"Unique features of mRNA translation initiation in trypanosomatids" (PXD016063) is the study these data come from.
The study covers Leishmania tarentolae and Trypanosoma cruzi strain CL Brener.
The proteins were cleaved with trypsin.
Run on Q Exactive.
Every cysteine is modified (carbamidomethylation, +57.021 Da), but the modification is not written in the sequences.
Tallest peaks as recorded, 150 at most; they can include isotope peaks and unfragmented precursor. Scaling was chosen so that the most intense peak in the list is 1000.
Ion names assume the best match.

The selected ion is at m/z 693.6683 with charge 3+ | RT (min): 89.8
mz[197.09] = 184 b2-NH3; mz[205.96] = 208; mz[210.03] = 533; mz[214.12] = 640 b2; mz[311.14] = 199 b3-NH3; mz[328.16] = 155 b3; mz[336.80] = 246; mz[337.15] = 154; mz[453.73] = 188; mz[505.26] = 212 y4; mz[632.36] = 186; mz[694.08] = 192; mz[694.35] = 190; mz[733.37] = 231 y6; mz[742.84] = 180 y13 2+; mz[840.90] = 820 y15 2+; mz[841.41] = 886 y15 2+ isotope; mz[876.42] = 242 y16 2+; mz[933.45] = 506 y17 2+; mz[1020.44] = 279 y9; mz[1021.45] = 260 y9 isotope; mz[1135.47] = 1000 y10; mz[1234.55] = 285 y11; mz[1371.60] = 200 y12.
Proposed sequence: VNNAPVLHVN[Deamidated]GDDVEACVR - 99%
PTMs: deamidation on N10 | Chemical formula: C86H139N27O31S | Calculated monoisotopic mass: 2077.9851 Da | Precursor error: -1.0 ppm | Share of listed intensity explained: 77% | Cleavages seen: 10 of 18 | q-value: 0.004 | Protein: 2-oxoglutarate dehydrogenase subunit, putative (Tc00.1047053510797.10, Q4CYI3) | Residues: 440-458 | Organism: Trypanosoma cruzi | Neutral mass: 2077.983 Da | Order taken from the database: V1-N2, P5-V6, G11-D13, V14-E15, A16-R19